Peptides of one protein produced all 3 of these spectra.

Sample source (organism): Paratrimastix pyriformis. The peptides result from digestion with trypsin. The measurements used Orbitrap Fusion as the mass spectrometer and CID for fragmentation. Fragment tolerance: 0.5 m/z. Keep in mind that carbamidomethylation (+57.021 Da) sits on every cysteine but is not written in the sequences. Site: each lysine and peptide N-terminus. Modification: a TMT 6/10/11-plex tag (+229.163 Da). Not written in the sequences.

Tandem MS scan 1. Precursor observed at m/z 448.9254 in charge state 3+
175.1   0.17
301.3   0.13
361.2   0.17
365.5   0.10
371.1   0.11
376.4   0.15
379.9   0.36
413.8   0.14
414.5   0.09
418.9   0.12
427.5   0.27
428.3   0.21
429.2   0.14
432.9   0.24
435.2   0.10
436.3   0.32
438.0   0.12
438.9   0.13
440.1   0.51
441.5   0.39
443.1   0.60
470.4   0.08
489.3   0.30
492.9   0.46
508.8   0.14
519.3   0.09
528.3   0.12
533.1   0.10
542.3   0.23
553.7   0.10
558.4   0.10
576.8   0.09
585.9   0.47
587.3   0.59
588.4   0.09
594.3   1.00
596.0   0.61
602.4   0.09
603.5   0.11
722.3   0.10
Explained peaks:
175.1: y1 +R
361.2: y3 +VS
587.3: y5 +PE
508.8: y8++ +CIR
489.3: b2 +VC
602.4: b3 +I
379.9: b4++ +R
492.9: b6++ +PE
542.3: b7++ +V
585.9: b8++ +S
301.3: a1
443.1: prec-H2O+++
588.4: y5 isotope
Candidates: {"VCIRPEVSR": "confident"}

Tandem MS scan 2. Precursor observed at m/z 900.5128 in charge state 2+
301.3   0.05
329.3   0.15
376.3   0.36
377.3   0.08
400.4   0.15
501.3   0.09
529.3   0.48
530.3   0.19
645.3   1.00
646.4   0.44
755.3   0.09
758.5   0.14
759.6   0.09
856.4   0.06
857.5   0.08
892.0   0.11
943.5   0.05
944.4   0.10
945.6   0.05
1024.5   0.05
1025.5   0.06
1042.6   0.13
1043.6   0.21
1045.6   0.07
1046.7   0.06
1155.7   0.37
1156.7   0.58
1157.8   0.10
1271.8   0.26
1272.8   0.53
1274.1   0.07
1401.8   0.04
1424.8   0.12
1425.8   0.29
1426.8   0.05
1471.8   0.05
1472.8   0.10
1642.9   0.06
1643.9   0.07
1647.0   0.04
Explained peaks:
376.3: y1 +K
645.3: y4 +PGD
758.5: y5 +I
857.5: y6 +V
944.4: y7 +S
1045.6: y8 +T
1271.8: y10 +PE
1471.8: y12 +AE
329.3: b1 +V
400.4: b2 +A
529.3: b3 +E
755.3: b5 +PE
856.4: b6 +T
943.5: b7 +S
1042.6: b8 +V
1155.7: b9 +I
1424.8: b12 +PGD
1024.5: b8-H2O
1025.5: b8-NH3
301.3: a1
501.3: a3
377.3: y1 isotope
530.3: b3 isotope
646.4: y4 isotope
759.6: y5 isotope
945.6: y7 isotope
1046.7: y8 isotope
Candidates: {"VAEPETSVIPGDK": "confident"}

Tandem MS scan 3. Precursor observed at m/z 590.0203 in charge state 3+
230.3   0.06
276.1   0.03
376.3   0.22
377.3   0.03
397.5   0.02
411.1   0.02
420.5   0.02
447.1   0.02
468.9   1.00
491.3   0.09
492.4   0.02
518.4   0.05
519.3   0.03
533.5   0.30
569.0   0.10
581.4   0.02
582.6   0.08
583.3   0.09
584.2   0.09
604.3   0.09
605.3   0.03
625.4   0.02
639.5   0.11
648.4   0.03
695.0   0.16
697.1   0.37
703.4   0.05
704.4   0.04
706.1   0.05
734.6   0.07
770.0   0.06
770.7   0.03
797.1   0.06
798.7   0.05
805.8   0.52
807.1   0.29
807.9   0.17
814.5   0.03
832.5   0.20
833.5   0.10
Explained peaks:
376.3: y1 +K
491.3: y2 +D
604.3: y3 +L
703.4: y4 +V
832.5: y5 +E
734.6: y8++ +KYD
468.9: b4++
533.5: b5++ +E
583.3: b6++ +V
639.5: b7++ +L
697.1: b8++ +D
584.2: prec-H2O+++
377.3: y1 isotope
492.4: y2 isotope
605.3: y3 isotope
833.5: y5 isotope
Candidates: {"AKYDEVLDK": "confident"}

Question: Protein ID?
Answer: Calnexin (PAPYR_413, A0ABQ8UVM9).

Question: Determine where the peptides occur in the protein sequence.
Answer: VCIRPEVSR (311-319), AKYDEVLDK (361-369), VAEPETSVIPGDK (495-507).

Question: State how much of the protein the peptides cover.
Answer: 31 of 1013 residues; coverage 3%.